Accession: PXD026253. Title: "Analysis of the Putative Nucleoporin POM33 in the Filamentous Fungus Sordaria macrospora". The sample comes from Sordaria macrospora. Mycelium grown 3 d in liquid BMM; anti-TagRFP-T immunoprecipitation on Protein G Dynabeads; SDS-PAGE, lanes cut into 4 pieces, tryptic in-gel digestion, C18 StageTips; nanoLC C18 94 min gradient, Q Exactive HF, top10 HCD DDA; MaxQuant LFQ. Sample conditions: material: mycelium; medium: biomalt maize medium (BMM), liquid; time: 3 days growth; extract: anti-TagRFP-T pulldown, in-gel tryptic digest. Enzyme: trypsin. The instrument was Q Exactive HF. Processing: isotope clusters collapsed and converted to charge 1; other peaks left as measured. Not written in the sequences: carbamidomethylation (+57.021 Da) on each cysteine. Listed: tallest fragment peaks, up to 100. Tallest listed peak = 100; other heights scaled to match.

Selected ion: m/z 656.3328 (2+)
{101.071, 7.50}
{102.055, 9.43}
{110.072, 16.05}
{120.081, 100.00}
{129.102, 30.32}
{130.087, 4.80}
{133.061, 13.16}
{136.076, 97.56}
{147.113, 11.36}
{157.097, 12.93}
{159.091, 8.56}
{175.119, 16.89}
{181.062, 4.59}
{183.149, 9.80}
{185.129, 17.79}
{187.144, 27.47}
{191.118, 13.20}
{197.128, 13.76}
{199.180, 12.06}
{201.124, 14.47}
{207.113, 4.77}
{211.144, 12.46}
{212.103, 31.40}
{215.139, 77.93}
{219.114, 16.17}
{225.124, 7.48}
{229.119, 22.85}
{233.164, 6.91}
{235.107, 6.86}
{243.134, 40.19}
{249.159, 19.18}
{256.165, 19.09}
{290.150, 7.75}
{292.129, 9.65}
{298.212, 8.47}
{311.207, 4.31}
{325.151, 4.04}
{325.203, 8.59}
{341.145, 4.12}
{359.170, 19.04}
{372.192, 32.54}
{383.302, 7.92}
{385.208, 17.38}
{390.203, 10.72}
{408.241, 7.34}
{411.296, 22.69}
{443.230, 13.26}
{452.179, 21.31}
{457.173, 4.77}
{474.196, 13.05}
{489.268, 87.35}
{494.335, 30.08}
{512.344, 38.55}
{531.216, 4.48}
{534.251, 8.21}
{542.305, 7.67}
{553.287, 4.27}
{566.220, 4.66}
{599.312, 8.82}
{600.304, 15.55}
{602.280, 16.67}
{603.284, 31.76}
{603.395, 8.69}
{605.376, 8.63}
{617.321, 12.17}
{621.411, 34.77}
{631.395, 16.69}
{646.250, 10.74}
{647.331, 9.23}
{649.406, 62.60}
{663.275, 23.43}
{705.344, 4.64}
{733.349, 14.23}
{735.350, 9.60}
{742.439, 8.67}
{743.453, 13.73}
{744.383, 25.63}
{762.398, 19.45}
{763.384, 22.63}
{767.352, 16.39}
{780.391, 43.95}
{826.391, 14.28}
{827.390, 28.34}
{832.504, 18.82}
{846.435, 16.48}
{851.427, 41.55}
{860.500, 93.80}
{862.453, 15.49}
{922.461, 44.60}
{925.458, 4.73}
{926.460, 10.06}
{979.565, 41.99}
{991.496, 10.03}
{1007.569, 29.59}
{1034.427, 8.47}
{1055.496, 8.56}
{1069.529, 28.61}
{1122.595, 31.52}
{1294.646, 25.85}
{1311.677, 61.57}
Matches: {"ELFAAYQPSSAK": "99%"}
PTMs: none; Calculated monoisotopic mass: 1310.6507 Da; Matched intensity: 36%; Bond coverage: 7 of 11; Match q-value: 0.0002; Measured neutral mass: 1310.651 Da; Residues the ladder does not order: E1-L2, P8-A11
Peak labels:
101.07	immonium Q
102.06	a1+
120.08	immonium F
129.10	y1-H2O+
130.09	y1-NH3+
136.08	immonium Y
147.11	y1+
201.12	y2-NH3+
215.14	a2+
225.12	b2-H2O+
243.13	b2+
290.15	FAA internal
372.19	b3-H2O+
390.20	b3+
443.23	b4-H2O+
489.27	y5+
599.31	y6-H2O+
600.30	y6-NH3+
617.32	y6+
647.33	p-H2O++
780.39	y7+
851.43	y8+
922.46	y9+
1069.53	y10+